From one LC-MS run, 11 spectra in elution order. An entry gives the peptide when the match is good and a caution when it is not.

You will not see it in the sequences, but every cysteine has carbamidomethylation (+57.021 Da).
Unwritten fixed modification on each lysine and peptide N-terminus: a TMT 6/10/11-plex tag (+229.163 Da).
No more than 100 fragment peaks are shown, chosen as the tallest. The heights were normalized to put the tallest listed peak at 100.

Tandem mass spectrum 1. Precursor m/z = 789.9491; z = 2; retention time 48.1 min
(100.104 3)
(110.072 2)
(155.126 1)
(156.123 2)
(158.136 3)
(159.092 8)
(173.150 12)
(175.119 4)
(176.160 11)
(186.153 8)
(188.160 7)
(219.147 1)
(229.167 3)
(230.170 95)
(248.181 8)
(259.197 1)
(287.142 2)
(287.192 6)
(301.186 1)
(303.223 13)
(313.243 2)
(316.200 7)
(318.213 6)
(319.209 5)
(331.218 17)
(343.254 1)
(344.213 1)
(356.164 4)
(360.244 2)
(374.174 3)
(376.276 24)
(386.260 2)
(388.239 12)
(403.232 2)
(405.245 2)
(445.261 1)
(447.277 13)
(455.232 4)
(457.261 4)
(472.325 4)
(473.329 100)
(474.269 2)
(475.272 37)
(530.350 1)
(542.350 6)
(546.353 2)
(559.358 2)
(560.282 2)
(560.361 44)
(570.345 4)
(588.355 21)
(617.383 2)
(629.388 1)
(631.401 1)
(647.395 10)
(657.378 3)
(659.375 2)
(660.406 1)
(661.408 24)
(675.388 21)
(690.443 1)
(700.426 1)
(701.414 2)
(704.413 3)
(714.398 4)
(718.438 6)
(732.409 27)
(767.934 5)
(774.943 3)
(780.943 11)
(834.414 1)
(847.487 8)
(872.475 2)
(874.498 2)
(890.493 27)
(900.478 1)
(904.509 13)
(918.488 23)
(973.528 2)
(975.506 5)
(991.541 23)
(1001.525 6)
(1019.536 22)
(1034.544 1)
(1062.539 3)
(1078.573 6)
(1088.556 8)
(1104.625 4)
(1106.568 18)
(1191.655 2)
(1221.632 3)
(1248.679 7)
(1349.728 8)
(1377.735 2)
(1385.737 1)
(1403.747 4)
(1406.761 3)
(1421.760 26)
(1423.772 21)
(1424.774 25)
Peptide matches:
1. TGSLSGWTSPK (0.99)
Calculated mass: 1577.8819 Da | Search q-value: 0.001 | From protein: Aconitate hydratase, mitochondrial (Aco2, Q99KI0) | Species: Mus musculus | Order not shown by the fragments: none
Marked peaks:
mz,ion
159.092,immonium W
230.170,whole tag
303.223,a1+
331.218,b1+
360.244,a2+
376.276,y1+
388.239,b2+
447.277,a3+
457.261,b3-H2O+
473.329,y2+
475.272,b3+
542.350,y3-H2O+
560.361,y3+
570.345,b4-H2O+
588.355,b4+
647.395,a5+
657.378,b5-H2O+
661.408,y4+
675.388,b5+
704.413,a6+
714.398,b6-H2O+
732.409,b6+
780.943,precursor-H2O++
847.487,y5+
890.493,a7+
900.478,b7-H2O+
904.509,y6+
918.488,b7+
973.528,y7-H2O+
991.541,y7+
1001.525,b8-H2O+
1019.536,b8+
1078.573,a9+
1088.556,b9-H2O+
1104.625,y8+
1106.568,b9+
1191.655,y9+
1248.679,y10+

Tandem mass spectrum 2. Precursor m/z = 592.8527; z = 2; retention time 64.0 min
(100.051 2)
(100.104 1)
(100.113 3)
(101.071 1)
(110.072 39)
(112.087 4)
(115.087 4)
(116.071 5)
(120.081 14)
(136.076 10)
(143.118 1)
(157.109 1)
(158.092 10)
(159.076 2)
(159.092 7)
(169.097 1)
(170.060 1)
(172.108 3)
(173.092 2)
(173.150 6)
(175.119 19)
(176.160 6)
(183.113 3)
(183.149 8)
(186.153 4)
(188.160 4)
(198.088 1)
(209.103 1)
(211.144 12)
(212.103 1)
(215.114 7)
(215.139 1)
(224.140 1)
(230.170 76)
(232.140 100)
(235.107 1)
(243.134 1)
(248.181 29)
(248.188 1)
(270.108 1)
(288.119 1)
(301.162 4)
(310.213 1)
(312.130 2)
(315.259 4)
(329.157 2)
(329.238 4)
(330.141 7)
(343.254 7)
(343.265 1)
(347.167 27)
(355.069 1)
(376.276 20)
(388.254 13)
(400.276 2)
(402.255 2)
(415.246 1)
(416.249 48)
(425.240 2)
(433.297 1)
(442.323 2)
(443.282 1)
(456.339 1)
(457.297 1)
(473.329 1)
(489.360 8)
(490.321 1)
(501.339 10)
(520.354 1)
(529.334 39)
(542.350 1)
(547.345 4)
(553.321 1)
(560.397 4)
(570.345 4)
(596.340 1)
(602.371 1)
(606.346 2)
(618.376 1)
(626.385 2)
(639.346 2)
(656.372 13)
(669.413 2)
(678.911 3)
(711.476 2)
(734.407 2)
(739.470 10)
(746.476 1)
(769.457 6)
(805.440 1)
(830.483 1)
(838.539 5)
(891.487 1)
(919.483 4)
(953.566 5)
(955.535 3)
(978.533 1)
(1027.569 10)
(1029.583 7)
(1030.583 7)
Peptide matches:
1. WIPLVN(+0.98)GR (0.99)
Calculated mass: 1183.6916 Da | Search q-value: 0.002 | From protein: Mitochondrial Rho GTPase 2 (Rhot2, Q8JZN7) | Species: Mus musculus | Order not shown by the fragments: none
Marked peaks:
mz,ion
112.087,immonium R-NH3
157.109,y1-H2O+
158.092,y1-NH3+
159.092,immonium W
175.119,y1+
183.149,int. IP-CO
211.144,int. IP
215.114,y2-NH3+
230.170,whole tag
232.140,y2+
310.213,int. PLV
329.157,y3-H2O+
330.141,y3-NH3+
347.167,y3+
388.254,a1+
416.249,b1+
425.240,int. PLVN(+0.98)
501.339,a2+
529.334,b2+
626.385,b3+
639.346,y6-NH3+
656.372,y6+
711.476,a4+
739.470,b4+
769.457,y7+
838.539,b5+
953.566,b6+

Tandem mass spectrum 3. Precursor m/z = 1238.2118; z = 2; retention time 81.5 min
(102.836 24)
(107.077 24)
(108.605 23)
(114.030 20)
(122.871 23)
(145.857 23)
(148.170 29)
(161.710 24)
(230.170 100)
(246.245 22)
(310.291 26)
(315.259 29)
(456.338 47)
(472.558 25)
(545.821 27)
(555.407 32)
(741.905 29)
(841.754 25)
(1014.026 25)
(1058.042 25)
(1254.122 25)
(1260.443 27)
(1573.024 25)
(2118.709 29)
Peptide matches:
1. LLVEHQGVSFLLAEMAMK via the M+1 peak (0.45)
Marked peaks:
mz,ion
230.170,whole tag
315.259,a1+
456.338,b2+
555.407,b3+
1058.042,y17-NH3++

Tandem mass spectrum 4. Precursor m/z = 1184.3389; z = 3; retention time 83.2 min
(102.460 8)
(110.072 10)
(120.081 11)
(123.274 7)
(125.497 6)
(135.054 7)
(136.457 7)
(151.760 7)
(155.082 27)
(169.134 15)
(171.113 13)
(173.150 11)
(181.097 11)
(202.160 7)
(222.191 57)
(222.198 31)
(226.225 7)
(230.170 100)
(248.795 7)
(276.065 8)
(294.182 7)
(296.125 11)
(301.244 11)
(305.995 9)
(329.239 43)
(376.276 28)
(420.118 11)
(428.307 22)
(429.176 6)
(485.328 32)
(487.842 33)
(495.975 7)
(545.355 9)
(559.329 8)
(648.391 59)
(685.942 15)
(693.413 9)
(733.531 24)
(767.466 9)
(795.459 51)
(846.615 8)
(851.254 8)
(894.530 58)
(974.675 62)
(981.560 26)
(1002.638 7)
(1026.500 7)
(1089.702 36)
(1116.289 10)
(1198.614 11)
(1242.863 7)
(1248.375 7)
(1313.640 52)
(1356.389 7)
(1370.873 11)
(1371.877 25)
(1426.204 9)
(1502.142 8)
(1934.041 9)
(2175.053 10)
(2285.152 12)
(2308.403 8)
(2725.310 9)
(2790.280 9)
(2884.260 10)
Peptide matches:
1. VVGYFVSGCDPTIMGIGPVPAIN(+0.98)GALKK via the M+2 peak (0.90)
Calculated mass: 3547.9755 Da | From protein: 3-ketoacyl-CoA thiolase, mitochondrial (Acaa2, Q8BWT1) | Species: Mus musculus | Order not shown by the fragments: G8-C9, P11-V19, P20-I22, G24-A25
Marked peaks:
mz,ion
120.081,immonium F
155.082,int. GP
171.113,int. GI
230.170,whole tag
276.065,int. CD
294.182,int. PVP
301.244,a1+
329.239,b1+
376.276,y1+
420.118,int. SGCD
428.307,b2+
485.328,b3+
487.842,y5++
545.355,y6++
648.391,b4+
685.942,y9++
733.531,y2+
767.466,a5+
795.459,b5+
846.615,y3+
894.530,b6+
974.675,y5+
981.560,b7+
1089.702,y6+
1198.614,b9+
1313.640,b10+
1370.873,y9+
1371.877,y9+ 13C

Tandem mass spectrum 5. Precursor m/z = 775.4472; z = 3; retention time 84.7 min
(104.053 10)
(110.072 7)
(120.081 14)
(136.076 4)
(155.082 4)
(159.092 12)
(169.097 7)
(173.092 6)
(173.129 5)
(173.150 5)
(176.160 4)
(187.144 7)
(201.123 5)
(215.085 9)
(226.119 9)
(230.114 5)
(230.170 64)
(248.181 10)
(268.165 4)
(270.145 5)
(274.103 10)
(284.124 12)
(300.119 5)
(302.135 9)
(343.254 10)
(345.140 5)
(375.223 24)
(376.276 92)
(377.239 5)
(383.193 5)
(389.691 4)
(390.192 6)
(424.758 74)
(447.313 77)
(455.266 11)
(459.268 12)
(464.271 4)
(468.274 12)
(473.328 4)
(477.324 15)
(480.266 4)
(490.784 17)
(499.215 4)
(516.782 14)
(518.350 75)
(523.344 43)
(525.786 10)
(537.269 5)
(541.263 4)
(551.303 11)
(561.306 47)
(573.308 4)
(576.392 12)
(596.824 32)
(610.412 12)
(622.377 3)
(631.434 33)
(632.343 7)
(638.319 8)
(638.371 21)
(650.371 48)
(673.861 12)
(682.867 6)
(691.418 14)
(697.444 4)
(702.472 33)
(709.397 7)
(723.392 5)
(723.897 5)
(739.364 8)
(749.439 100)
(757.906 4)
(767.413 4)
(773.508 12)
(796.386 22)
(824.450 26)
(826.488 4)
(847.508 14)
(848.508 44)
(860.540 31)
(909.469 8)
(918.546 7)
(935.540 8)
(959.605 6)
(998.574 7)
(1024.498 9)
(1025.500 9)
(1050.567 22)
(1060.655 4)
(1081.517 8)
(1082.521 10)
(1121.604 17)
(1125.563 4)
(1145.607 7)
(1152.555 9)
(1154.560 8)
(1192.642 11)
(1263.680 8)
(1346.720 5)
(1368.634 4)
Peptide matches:
1. YSAVVVSDAAATVSAALAAK via the M+1 peak (0.99)
Calculated mass: 2322.3201 Da | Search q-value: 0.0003 | From protein: ENH isoform 1e (Pdlim5, D9J302) | Species: Mus musculus | Order not shown by the fragments: Y1-S2
Marked peaks:
mz,ion
136.076,immonium Y
155.082,int. AT-H2O
173.092,int. AT
173.129,int. TV-CO
201.123,int. TV
230.114,int. SAA
230.170,whole tag
274.103,int. SDA
284.124,int. VSD-H2O
302.135,int. VSD
345.140,int. SDAA
376.276,y1+
447.313,y2+
480.266,b2+
518.350,y3+
551.303,b3+
622.377,a4+
631.434,y4+
650.371,b4+
702.472,y5+
749.439,b5+
773.508,y6+
848.508,b6+
860.540,y7+
935.540,b7+
959.605,y8+
1050.567,b8+
1060.655,y9+
1121.604,b9+
1192.642,b10+
1263.680,b11+
1346.720,b12-H2O+

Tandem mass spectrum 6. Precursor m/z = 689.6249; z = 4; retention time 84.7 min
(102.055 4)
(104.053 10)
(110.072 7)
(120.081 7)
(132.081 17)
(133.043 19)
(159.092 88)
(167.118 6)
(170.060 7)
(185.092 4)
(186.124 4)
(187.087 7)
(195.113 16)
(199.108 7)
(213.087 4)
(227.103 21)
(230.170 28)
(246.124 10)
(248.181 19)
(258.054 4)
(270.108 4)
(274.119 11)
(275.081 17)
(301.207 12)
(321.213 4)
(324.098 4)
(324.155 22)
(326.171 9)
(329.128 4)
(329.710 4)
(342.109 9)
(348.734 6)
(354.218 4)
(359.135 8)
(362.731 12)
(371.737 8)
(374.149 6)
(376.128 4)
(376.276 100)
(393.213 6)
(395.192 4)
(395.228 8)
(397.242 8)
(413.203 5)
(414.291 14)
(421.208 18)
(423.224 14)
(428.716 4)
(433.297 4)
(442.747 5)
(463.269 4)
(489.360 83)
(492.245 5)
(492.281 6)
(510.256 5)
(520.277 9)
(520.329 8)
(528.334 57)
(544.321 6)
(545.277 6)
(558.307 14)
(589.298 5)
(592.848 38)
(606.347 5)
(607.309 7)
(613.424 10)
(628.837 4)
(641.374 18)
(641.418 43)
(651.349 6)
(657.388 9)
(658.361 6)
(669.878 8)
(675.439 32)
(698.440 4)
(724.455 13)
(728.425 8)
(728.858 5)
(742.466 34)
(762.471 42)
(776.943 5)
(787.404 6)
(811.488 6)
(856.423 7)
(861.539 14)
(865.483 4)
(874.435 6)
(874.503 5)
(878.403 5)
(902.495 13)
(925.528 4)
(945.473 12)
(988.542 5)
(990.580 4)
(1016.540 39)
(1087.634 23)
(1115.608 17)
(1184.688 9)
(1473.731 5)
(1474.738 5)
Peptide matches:
1. ALNLTCNVWGDPPPEVSWLK via the M+1 peak (0.99)
Calculated mass: 2753.4617 Da | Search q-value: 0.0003 | From protein: Myomesin-1 (Myom1, Q62234) | Species: Mus musculus | Order not shown by the fragments: W9-D11
Marked peaks:
mz,ion
102.055,immonium E
133.043,immonium C(cam)
159.092,immonium W
167.118,int. PP-CO
185.092,int. DP-CO
195.113,int. PP
199.108,int. PE-CO
213.087,int. DP
227.103,int. PE
230.170,whole tag
246.124,int. SW-CO
270.108,int. GDP
274.119,int. SW
275.081,int. CN
301.207,b1+
324.155,int. PPE
326.171,int. PEV
329.710,y3-NH3++
359.135,int. WGD
374.149,int. CNV
376.128,int. TCN
376.276,y1+
413.203,int. PEVS
414.291,b2+
421.208,int. PPPE
423.224,int. PPEV
489.360,y2+
510.256,int. PPEVS
520.277,int. PPPEV
528.334,b3+
544.321,y7++
592.848,y8++
607.309,int. PPPEVS
613.424,a4+
641.374,y9++
641.418,b4+
675.439,y3+
724.455,b5-H2O+
742.466,b5+
762.471,y4+
861.539,y5+
874.503,a6+
902.495,b6+
988.542,a7+
990.580,y6+
1016.540,b7+
1087.634,y7+
1115.608,b8+
1184.688,y8+
1473.731,b11+
1474.738,b11+ 13C

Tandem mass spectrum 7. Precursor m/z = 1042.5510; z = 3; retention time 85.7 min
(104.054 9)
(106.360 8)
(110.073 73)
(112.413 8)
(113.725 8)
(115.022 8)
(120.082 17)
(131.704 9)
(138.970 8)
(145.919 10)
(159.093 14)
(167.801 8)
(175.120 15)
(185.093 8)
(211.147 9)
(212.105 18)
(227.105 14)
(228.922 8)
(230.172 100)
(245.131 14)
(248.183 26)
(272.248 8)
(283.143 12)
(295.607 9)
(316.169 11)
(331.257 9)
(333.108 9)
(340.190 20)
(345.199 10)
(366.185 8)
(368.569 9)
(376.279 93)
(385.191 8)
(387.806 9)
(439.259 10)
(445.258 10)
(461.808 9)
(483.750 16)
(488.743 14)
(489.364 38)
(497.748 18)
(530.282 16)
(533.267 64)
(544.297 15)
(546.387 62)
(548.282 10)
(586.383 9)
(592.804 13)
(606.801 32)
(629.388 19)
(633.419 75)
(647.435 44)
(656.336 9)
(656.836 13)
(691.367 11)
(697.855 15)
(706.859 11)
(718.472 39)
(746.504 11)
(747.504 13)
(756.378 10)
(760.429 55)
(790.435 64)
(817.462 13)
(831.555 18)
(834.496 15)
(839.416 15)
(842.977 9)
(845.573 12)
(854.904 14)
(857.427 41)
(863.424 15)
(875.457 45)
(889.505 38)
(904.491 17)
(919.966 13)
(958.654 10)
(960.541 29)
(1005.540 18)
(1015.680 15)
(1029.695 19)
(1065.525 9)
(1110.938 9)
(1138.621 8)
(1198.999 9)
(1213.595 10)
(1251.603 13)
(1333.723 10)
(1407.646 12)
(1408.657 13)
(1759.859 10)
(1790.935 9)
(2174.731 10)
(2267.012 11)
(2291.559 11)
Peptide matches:
1. GTQLMN(+0.98)GTSMSSPNACGGIALVLSGLK via the M+2 peak (0.90)
Calculated mass: 3122.6180 Da | From protein: Tripeptidyl-peptidase 2 (Tpp2, Q64514) | Species: Mus musculus | Order not shown by the fragments: G1-L4, G7-M10, S11-I19
Marked peaks:
mz,ion
104.054,immonium M
230.172,whole tag
283.143,int. PNA
376.279,y1+
489.364,y2+
546.387,y3+
629.388,b4+
633.419,y4+
746.504,y5+
747.504,y5+ 13C
760.429,b5+
845.573,y6+
875.457,b6+
958.654,y7+
1029.695,y8+
1251.603,b10+
1407.646,b12-H2O+
1408.657,b12-H2O+ 13C

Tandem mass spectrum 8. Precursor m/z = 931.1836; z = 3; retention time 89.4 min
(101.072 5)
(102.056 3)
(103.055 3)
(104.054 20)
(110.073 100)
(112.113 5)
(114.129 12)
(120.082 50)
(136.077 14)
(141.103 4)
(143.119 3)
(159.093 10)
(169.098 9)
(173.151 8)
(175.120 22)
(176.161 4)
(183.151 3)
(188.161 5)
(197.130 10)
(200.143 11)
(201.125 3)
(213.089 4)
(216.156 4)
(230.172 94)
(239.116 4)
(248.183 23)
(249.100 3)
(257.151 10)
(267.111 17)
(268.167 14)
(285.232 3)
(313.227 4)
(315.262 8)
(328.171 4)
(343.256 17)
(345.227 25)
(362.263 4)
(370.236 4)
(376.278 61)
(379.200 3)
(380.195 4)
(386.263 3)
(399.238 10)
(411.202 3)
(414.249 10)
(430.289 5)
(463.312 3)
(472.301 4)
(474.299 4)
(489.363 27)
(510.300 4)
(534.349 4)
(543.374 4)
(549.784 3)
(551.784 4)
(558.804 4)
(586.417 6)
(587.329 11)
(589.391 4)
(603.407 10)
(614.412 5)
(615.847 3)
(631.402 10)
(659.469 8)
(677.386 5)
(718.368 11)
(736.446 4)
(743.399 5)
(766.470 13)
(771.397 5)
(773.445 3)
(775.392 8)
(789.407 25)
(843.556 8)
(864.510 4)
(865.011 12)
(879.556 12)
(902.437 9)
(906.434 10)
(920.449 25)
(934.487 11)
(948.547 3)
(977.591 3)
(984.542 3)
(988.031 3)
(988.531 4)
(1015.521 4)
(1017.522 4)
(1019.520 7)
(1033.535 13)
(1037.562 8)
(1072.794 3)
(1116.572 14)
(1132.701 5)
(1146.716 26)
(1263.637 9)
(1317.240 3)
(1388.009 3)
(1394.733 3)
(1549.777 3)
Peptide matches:
1. IEDMAMLTH(+15.99)LNEPAVLYNLK via the M+2 peak (0.90)
Calculated mass: 2788.4909 Da | From protein: Myosin-3 (Myh3, P13541) | Species: Mus musculus | Order not shown by the fragments: T8-E12, P13-V15
Marked peaks:
mz,ion
102.056,immonium E
104.054,immonium M
110.073,immonium H
136.077,immonium Y
141.103,int. PA-CO
169.098,int. PA
230.172,whole tag
268.167,int. PAV
315.262,a1+
343.256,b1+
376.278,y1+
472.301,b2+
489.363,y2+
587.329,b3+
603.407,y3+
718.368,b4+
766.470,y4+
771.397,b5-H2O+
789.407,b5+
879.556,y5+
902.437,b6-H2O+
920.449,b6+
1015.521,b7-H2O+
1033.535,b7+
1116.572,b8-H2O+
1146.716,y8+

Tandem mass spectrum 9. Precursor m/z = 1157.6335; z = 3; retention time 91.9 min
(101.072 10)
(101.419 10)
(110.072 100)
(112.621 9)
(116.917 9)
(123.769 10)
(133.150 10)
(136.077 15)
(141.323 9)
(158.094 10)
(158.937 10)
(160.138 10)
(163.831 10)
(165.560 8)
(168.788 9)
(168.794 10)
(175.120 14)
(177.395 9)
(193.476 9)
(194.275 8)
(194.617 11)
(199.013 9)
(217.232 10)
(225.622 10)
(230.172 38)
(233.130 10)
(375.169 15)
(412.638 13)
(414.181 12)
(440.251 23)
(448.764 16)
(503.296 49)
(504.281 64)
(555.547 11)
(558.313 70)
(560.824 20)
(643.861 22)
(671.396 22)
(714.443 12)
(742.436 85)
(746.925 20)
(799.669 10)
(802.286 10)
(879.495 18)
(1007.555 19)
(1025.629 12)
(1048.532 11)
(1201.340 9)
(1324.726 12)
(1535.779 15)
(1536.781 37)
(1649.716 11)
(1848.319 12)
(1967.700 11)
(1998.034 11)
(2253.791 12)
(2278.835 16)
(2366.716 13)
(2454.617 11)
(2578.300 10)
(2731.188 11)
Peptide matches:
1. VNDLAHQLTTLGIQLSPYNLSTLEDLNTR via the M+2 peak (0.85)
Calculated mass: 3467.8463 Da | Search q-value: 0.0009 | From protein: Dystrophin (Dmd, P11531) | Species: Mus musculus | Order not shown by the fragments: V1-D3, T9-G12, I13-S16, P17-L20, S21-D25, L26-T28
Marked peaks:
mz,ion
101.072,immonium Q
110.072,immonium H
136.077,immonium Y
158.094,y1-NH3+
175.120,y1+
230.172,whole tag
375.169,int. PYN
440.251,b6++
503.296,y4+
504.281,b7++
558.313,b3+
560.824,b8++
671.396,b4+
714.443,a5+
742.436,b5+
746.925,b12++
879.495,b6+
1007.555,b7+
1048.532,y9+
1535.779,y13+
1536.781,y13+ 13C

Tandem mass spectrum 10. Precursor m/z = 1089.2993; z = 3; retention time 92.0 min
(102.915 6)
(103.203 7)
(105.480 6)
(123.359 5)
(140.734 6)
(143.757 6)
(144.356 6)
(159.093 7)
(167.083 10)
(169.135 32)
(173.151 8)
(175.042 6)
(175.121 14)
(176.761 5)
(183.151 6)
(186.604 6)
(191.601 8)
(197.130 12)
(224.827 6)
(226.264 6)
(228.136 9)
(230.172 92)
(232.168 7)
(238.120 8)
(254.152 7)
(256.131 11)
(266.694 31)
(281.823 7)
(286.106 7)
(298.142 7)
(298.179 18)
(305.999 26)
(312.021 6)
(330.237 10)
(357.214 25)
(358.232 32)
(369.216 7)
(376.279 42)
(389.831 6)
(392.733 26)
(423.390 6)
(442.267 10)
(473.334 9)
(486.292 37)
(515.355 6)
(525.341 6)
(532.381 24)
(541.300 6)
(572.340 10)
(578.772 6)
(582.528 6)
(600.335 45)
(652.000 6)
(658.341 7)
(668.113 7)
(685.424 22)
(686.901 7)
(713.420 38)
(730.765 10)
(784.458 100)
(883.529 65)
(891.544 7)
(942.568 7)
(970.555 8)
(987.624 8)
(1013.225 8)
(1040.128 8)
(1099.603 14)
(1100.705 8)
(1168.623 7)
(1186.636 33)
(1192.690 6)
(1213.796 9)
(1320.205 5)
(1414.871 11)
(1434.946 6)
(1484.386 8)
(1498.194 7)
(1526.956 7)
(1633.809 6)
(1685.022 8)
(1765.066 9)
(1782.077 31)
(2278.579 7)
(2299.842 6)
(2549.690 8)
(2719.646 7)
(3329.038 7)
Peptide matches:
1. QQNLAVSESPVTPSALAELLNLLDRK via the M+1 peak (0.99)
Calculated mass: 3263.8495 Da | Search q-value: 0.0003 | From protein: Glutamyl-tRNA(Gln) amidotransferase subunit B, mitochondrial (Gatb, Q99JT1) | Species: Mus musculus | Order not shown by the fragments: P10-T12, S14-A15, L16-E18, N21-D24
Marked peaks:
mz,ion
169.135,int. PV-CO
197.130,int. PV
228.136,int. NL
230.172,whole tag
238.120,int. PSA-H2O
256.131,int. PSA
266.694,y2++
298.179,int. PVT
330.237,a1+
358.232,b1+
369.216,int. PSAL
376.279,y1+
486.292,b2+
515.355,y2-NH3+
532.381,y2+
572.340,a3+
600.335,b3+
685.424,a4+
713.420,b4+
784.458,b5+
883.529,b6+
891.544,y14++
942.568,a7+
970.555,b7+
987.624,y6+
1040.128,y17++
1099.603,b8+
1100.705,y7+
1168.623,b9-H2O+
1186.636,b9+
1213.796,y8+
1526.956,y11+
1685.022,y13+
1765.066,y14-NH3+
1782.077,y14+

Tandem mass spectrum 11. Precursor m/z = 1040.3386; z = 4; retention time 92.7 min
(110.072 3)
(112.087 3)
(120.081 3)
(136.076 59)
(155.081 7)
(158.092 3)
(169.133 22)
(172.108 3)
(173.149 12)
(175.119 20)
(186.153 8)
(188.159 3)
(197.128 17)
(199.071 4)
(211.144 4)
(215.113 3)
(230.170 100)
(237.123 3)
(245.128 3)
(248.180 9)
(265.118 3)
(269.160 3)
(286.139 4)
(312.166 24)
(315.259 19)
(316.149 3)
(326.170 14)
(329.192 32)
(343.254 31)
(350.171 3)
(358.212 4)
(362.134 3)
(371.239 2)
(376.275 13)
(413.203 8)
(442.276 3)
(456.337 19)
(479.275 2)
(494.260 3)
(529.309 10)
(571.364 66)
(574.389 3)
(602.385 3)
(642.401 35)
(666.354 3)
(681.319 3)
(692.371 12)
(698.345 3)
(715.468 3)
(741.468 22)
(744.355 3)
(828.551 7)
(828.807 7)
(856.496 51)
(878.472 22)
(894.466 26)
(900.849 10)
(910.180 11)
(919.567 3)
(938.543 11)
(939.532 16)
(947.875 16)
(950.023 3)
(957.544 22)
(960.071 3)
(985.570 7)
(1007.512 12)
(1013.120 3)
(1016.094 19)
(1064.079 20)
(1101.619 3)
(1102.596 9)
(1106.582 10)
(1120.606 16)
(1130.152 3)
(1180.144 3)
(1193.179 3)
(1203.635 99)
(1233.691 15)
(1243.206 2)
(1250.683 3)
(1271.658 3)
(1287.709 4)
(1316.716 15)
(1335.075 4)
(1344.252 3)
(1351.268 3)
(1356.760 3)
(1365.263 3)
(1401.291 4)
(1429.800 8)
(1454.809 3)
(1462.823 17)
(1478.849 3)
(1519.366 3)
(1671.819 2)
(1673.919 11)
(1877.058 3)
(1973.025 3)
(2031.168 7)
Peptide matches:
1. LLDAVDTYIPVPTRDLDKPFLLPVESVYSIPGR via the M+1 peak (0.99)
Calculated mass: 4156.3230 Da | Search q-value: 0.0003 | From protein: Elongation factor Tu, mitochondrial (Tufm, Q8BFR5) | Species: Mus musculus | Order not shown by the fragments: P10-V11, P12-D15, L16-D17, P19-F20, S26-V27, P31-G32
Marked peaks:
mz,ion
112.087,immonium R-NH3
120.081,immonium F
136.076,immonium Y
155.081,int. PG
158.092,y1-NH3+
169.133,int. PV-CO
175.119,y1+
197.128,int. PV
211.144,int. IP
215.113,y2-NH3+
230.170,whole tag
237.123,int. TY-CO
245.128,int. PF
265.118,int. TY
286.139,int. DAV
312.166,y3-NH3+
315.259,a1+
316.149,int. VDT
326.170,int. PVE
329.192,y3+
343.254,b1+
350.171,int. SVY
358.212,int. PFL
413.203,int. PVES
442.276,y4+
456.337,b2+
529.309,y5+
571.364,b3+
602.385,int. KPF
642.401,b4+
666.354,int. PVPTRD
692.371,y6+
698.345,int. PTRDLD
715.468,int. KPFL
741.468,b5+
828.807,b18+++
856.496,b6+
878.472,y8+
910.180,b20+++
939.532,b7-H2O+
947.875,b21+++
950.023,b15++
957.544,b7+
985.570,b22+++
1007.512,y9+
1016.094,y16++
1064.079,b17++
1102.596,b8-H2O+
1106.582,y10+
1120.606,b8+
1130.152,y18++
1203.635,y11+
1233.691,b9+
1316.716,y12+
1429.800,b11+
1462.823,y24++
1519.366,y25++
1673.919,y15+
2031.168,y16+

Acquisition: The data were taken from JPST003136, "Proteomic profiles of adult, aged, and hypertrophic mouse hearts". The analysed material came from Mus musculus. Experimental condition: strain: C57BL/6J; material: heart left ventricle. Enzyme used for proteolysis: trypsin. Which instrument and fragmentation? Q Exactive and HCD.